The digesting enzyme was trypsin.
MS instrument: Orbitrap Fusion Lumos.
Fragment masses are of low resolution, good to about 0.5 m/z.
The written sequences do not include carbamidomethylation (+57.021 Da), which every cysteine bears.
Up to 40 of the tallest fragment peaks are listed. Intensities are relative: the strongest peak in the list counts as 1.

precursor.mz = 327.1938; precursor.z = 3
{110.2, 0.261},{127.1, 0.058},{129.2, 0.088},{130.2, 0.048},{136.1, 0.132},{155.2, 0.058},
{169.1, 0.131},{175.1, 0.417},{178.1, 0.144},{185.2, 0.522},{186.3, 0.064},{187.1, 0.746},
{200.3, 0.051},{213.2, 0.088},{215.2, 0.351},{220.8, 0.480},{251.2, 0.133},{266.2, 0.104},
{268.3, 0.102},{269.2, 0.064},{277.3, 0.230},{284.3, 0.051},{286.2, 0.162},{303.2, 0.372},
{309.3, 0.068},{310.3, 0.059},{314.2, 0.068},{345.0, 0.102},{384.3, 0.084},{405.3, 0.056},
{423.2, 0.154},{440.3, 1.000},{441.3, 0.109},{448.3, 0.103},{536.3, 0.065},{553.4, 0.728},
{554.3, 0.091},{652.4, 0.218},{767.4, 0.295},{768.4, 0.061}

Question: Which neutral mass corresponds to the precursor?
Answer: Take the m/z, subtract 1.00728, multiply what remains by 3, and you get 978.560 Da.

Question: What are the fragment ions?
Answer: 175.1 y1 +R; 303.2 y2 +Q; 440.3 y3 +H; 220.8 y3²⁺; 553.4 y4 +I; 277.3 y4²⁺; 652.4 y5 +V; 767.4 y6 +D; 384.3 y6²⁺; 213.2 b2 +LV; 286.2 y2-NH3; 423.2 y3-NH3; 536.3 y4-NH3; 185.2 a2; 110.2 imm H; 441.3 y3+i; 554.3 y4+i; 768.4 y6+i

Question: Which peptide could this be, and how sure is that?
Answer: LVDVIHQR 99%